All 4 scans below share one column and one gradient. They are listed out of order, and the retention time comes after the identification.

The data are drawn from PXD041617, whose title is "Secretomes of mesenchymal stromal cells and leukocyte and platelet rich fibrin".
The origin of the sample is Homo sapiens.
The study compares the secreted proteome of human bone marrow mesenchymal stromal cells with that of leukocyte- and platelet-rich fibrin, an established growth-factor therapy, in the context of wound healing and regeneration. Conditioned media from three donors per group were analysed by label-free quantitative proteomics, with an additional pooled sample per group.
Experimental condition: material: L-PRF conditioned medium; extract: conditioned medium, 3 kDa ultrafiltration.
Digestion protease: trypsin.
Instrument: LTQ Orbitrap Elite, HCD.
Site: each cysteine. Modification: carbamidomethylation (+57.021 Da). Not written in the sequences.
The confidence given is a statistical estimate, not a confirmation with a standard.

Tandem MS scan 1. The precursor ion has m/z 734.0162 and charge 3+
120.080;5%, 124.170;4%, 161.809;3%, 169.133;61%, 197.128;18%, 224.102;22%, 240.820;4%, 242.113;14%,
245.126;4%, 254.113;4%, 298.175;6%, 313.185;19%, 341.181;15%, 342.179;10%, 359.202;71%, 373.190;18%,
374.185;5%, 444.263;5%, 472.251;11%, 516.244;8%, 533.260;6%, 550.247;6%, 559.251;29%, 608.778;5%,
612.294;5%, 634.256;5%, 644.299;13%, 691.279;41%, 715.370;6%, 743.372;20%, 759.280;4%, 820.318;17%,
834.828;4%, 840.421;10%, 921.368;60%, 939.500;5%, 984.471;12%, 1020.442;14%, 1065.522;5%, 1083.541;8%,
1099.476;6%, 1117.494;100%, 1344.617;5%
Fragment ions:
359.202	y3+
634.256	y5+
691.279	y6+
820.318	y7+
921.368	y8+
1020.442	y9+
1117.494	y10+
559.251	y10++
608.778	y11++
1344.617	y12+
242.113	b3+
341.181	b4+
612.294	b7+
984.471	b10+
1083.541	b11+
245.126	y2-NH3+
342.179	y3-NH3+
1099.476	y10-H2O+
550.247	y10-H2O++
224.102	b3-H2O+
1065.522	b11-H2O+
313.185	a4+
169.133	int PV-CO
197.128	int PV
298.175	int PVT
472.251	int PFQV
516.244	int PSSPF
644.299	int PSSPFQ
120.080	imm(F)
Potential peptides:
1. GSPVPSSPFQVPVTEGCDPSR	near certain, 99%
Retention time: 94.3 min

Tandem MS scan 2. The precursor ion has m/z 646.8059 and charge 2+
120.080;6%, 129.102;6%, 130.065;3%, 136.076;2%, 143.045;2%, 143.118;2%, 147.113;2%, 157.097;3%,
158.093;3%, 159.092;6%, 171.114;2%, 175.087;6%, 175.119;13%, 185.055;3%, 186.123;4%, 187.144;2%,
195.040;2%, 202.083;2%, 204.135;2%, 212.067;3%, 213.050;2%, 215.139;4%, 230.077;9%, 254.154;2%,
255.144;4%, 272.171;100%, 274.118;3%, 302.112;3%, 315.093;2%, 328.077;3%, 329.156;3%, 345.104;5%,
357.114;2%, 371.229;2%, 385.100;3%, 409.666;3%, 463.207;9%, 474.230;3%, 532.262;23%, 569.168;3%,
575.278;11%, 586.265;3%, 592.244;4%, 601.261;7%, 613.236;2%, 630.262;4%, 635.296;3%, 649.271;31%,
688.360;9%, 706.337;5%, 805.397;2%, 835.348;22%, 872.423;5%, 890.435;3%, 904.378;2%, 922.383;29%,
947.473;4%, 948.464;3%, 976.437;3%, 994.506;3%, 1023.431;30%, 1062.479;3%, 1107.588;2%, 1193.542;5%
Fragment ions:
175.119	y1+
463.207	y4+
592.244	y5+
649.271	y6+
835.348	y7+
922.383	y8+
1023.431	y9+
1193.542	y11+
157.097	b2+
371.229	b4+
158.093	y1-NH3+
409.666	y7-NH3++
904.378	y8-H2O+
129.102	a2+
159.092	imm(W)
Potential peptides:
1. VGITSWGEGCAR	near certain, 99%
Retention time: 53.8 min

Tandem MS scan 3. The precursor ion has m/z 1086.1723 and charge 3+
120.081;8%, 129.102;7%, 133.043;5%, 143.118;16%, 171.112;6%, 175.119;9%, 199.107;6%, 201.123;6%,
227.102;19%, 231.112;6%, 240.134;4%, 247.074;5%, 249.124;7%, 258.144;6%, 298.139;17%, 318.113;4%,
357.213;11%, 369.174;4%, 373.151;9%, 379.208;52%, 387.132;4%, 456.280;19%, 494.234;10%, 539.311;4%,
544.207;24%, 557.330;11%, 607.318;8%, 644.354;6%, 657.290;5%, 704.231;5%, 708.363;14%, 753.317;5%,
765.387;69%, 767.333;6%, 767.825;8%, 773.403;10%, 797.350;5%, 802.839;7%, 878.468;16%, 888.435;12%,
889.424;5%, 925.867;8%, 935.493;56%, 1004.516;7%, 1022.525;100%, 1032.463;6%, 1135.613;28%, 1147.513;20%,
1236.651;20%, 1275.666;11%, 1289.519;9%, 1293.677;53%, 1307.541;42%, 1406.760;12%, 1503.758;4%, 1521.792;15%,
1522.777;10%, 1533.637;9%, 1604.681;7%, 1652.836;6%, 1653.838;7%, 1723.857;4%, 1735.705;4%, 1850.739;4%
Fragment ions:
175.119	y1+
379.208	y3+
494.234	y4+
607.318	y5+
708.363	y6+
765.387	y7+
878.468	y8+
935.493	y9+
1022.525	y10+
1135.613	y11+
1236.651	y12+
1293.677	y13+
1406.760	y14+
1521.792	y15+
1652.836	y16+
1723.857	y17+
258.144	b2+
357.213	b3+
456.280	b4+
557.330	b5+
644.354	b6+
773.403	b7+
888.435	b8+
1147.513	b11+
1307.541	b12+
1533.637	b14+
767.333	b14++
1604.681	b15+
802.839	b15++
1735.705	b16+
1850.739	b17+
925.867	b17++
1004.516	y10-H2O+
1275.666	y13-H2O+
1503.758	y15-H2O+
240.134	b2-H2O+
539.311	b5-H2O+
1289.519	b12-H2O+
143.118	int LG-CO
171.112	int LG
199.107	int PE-CO
201.123	int VT
227.102	int PE
247.074	int MD
298.139	int PEA
318.113	int AMD
387.132	int CPE
544.207	int PEAMD
657.290	int PEAMDL
120.081	imm(F)
133.043	imm(C(cam))
1653.838	y16+ isotope
Potential peptides:
1. KEVVTSEDGSDCPEAMDLGTLSGIGTLDGFR	near certain, 99%
Retention time: 127.8 min

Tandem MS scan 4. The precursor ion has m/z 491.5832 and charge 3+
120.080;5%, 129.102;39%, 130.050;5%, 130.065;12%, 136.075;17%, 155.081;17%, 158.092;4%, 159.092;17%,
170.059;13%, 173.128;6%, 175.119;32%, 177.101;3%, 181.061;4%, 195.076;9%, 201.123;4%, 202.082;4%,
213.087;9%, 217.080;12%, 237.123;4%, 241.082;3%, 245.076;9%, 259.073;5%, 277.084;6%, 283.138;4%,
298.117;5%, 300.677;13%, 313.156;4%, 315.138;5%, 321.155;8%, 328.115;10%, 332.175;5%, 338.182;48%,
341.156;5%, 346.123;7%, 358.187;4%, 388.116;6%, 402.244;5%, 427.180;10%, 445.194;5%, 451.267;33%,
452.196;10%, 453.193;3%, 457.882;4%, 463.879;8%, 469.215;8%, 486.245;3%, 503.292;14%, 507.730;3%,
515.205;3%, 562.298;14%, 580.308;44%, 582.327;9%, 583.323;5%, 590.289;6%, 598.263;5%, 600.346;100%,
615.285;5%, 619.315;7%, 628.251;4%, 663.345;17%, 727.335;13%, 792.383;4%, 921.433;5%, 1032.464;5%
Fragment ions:
175.119	y1+
402.244	y3+
503.292	y4+
600.346	y5+
300.677	y5++
245.076	b2+
346.123	b3+
445.194	b4+
158.092	y1-NH3+
582.327	y5-H2O+
583.323	y5-NH3+
328.115	b3-H2O+
427.180	b4-H2O+
628.251	b6-H2O+
217.080	a2+
Potential peptides:
1. DETVNSNIPTNLR	near certain, 99%
Retention time: 57.0 min